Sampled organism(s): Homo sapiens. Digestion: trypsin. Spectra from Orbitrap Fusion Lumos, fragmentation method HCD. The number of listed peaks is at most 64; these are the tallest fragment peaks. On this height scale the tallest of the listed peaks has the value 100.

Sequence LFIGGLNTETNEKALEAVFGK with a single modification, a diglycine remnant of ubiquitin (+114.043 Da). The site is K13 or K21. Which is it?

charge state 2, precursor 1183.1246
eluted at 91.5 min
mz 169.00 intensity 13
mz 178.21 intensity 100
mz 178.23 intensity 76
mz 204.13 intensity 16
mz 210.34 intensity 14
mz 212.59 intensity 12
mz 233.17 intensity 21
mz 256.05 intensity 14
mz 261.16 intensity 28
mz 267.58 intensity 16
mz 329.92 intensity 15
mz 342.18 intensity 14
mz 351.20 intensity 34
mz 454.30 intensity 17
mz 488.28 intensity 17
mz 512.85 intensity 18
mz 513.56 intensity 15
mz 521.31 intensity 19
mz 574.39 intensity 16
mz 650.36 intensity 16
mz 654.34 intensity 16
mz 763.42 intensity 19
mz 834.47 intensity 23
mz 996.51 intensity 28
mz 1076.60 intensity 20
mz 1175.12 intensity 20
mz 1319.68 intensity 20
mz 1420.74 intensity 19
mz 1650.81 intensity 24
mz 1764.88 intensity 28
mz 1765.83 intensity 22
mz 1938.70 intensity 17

K13 is the modified position, so the peptide reads LFIGGLNTETNEK[+114.0429]ALEAVFGK. With the modification on K13 there is a fit to y_3 at 351.20, y_7 at 763.42 and y_8 at 834.47; with it on K21 there is not.

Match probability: 0.99
Explained peaks: {"y_3": 351.20, "b_2": 261.16, "y_18 2+": 996.51, "y_15": 1764.88, "y_14": 1650.81, "y_8": 834.47, "a_2": 233.17, "y_11": 1319.68, "y_9": 1076.60, "y_7": 763.42, "y_5": 521.31, "y_12": 1420.74, "b_5": 488.28, "y_2": 204.13, "y_6": 650.36}